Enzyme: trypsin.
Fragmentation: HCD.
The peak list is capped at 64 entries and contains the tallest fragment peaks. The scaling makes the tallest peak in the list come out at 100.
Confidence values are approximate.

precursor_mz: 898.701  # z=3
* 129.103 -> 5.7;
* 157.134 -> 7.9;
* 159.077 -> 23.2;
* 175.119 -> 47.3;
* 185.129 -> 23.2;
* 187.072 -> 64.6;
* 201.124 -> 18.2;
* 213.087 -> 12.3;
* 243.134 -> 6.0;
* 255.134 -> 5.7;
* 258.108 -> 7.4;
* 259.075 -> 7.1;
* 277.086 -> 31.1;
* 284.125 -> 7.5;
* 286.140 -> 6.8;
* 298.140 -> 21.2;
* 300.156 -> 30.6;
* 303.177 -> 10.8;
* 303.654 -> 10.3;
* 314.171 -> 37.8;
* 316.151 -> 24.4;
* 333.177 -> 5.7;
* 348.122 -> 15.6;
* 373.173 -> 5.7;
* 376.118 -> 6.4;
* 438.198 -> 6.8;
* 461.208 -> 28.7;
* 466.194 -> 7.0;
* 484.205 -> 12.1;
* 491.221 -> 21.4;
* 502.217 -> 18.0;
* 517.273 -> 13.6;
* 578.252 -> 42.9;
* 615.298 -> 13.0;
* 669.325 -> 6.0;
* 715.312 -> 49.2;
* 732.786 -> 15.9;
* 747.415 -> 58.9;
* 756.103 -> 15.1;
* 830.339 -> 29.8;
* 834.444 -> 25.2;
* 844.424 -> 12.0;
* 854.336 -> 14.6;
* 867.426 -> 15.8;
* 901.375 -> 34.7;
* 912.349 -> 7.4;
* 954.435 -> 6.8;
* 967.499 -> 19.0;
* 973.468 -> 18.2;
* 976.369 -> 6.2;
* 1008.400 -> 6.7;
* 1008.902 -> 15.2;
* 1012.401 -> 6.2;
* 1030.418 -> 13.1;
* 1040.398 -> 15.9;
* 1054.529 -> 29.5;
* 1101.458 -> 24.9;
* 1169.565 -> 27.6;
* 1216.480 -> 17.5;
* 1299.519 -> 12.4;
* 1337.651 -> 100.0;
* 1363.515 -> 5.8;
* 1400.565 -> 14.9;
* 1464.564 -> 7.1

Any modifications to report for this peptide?
Yes; oxidation on M14.

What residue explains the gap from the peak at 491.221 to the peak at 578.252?
Peak-to-peak difference 87.031; matches serine (S), residue mass 87.032.

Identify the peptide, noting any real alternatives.
GELSDLGAEDGWTM[Oxidation]DAEADHSGGSDR
Estimated confidence: 0.99

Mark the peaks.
[(159.077, "a2"), (175.119, "y1"), (187.072, "b2"), (201.124, "int LS"), (243.134, "int EL"), (258.108, "int GAE"), (286.140, "int DLG"), (298.140, "int LSD-H2O"), (300.156, "b3"), (316.151, "int LSD"), (373.173, "int SDLG"), (484.205, "b5-H2O"), (491.221, "y5"), (502.217, "b5"), (578.252, "y6"), (615.298, "b6"), (715.312, "y7"), (732.786, "y14²⁺"), (830.339, "y8"), (854.336, "y16²⁺"), (901.375, "y9"), (976.369, "y18²⁺"), (1008.400, "y20-CH4SO²⁺"), (1008.902, "y20-CH4SO²⁺ iso1"), (1012.401, "y10-H2O"), (1030.418, "y10"), (1040.398, "y20²⁺"), (1101.458, "y11"), (1216.480, "y12"), (1299.519, "y13-CH4SO"), (1363.515, "y13"), (1400.565, "y14-CH4SO"), (1464.564, "y14")]
Another precursor seems to contribute: M[Oxidation]AEIGEHVAPSEAANSLEQAQAAAER [z=3] - b3 348.122, b4 461.208, y5 517.273, y8 844.424, b9 954.435, y9 973.468